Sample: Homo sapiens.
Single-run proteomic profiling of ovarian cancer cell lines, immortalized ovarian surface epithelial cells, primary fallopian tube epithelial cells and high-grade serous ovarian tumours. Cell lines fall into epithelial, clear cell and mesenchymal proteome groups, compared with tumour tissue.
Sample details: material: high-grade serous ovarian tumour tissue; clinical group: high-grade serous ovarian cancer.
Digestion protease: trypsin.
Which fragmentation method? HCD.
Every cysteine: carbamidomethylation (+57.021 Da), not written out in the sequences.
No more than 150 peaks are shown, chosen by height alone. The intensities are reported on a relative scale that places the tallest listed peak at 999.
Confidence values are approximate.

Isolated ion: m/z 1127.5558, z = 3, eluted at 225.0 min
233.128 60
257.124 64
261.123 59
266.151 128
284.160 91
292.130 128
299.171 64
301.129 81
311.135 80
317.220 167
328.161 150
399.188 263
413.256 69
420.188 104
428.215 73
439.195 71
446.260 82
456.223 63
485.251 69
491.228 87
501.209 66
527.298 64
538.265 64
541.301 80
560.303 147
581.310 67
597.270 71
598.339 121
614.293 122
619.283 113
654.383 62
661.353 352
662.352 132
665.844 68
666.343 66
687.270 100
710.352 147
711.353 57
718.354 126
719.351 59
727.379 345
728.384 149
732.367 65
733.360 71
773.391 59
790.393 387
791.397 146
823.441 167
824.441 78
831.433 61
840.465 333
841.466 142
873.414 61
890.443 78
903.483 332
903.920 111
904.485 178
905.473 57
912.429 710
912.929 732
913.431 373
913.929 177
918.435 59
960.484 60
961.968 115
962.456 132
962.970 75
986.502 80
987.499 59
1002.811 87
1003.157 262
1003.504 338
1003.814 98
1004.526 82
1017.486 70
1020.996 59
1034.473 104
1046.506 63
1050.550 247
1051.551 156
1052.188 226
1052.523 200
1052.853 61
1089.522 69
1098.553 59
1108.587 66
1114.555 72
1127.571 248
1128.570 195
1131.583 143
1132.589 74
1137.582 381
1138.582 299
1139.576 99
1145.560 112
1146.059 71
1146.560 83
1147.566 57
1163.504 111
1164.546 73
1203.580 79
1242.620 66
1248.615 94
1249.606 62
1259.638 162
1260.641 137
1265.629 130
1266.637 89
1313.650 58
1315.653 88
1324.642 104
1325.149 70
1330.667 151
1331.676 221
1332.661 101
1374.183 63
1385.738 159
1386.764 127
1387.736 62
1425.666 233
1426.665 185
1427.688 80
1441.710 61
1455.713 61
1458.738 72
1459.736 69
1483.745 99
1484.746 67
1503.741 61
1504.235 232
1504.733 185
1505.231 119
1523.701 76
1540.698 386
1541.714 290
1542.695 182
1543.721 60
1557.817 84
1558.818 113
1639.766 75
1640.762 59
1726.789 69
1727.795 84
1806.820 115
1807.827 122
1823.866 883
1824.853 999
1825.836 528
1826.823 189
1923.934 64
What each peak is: 317.22 -> y3 | 446.26 -> y4 | 560.30 -> y5 | 661.35 -> y6 | 790.39 -> y7 | 903.48 -> y8 | 1050.55 -> y9 | 1137.58 -> y10 | 1265.63 -> y11 | 1425.67 -> y12 | 1540.70 -> y13 | 1639.77 -> y14 | 1726.79 -> y15 | 1823.87 -> y16 | 912.43 -> y16^2 | 961.97 -> y17^2 | 1427.69 -> y25^2 | 413.26 -> b3 | 527.30 -> b4 | 598.34 -> b5 | 727.38 -> b6 | 840.47 -> b7 | 1131.58 -> b9 | 1259.64 -> b10 | 1330.67 -> b11 | 1458.74 -> b12 | 1557.82 -> b13 | 1248.62 -> y11-NH3 | 1806.82 -> y16-NH3 | 903.92 -> y16-NH3^2 | 1017.49 -> y18-NH3^2 | 581.31 -> b5-NH3 | 710.35 -> b6-NH3 | 823.44 -> b7-NH3 | 986.50 -> b8-NH3 | 1114.56 -> b9-NH3 | 1242.62 -> b10-NH3 | 1313.65 -> b11-NH3 | 1441.71 -> b12-NH3 | 257.12 -> QQ internal | 266.15 -> VPS-H2O internal | 284.16 -> VPS internal | 292.13 -> YQ internal | 299.17 -> AQV internal | 301.13 -> WN internal | 328.16 -> QQA internal | 399.19 -> PSVD internal | 420.19 -> YQQ internal | 428.22 -> NAEI internal | 456.22 -> QQAQ internal | 485.25 -> LWNA internal | 491.23 -> YQQA internal | 501.21 -> WNAE internal | 662.35 -> y6 isotope | 711.35 -> b6-NH3 isotope | 728.38 -> b6 isotope | 791.40 -> y7 isotope | 824.44 -> b7-NH3 isotope | 841.47 -> b7 isotope | 904.49 -> y8 isotope | 912.93 -> y16^2 isotope | 913.43 -> y16^2 2nd isotope | 913.93 -> y16^2 3rd isotope | 987.50 -> b8-NH3 isotope | 1051.55 -> y9 isotope | 1132.59 -> b9 isotope | 1138.58 -> y10 isotope | 1139.58 -> y10 2nd isotope | 1260.64 -> b10 isotope | 1266.64 -> y11 isotope | 1331.68 -> b11 isotope | 1426.67 -> y12 isotope | 1459.74 -> b12 isotope | 1541.71 -> y13 isotope | 1558.82 -> b13 isotope | 1640.76 -> y14 isotope | 1727.80 -> y15 isotope | 1807.83 -> y16-NH3 isotope
Possible identities:
* ILWNAEIYQQAQVPSVDCQSFLETNEGLK: secure, 99%
Modifications: only the fixed ones; Molecular formula: C150H230N38O49S; Explained intensity: 61%; Neutral mass: 3379.646 Da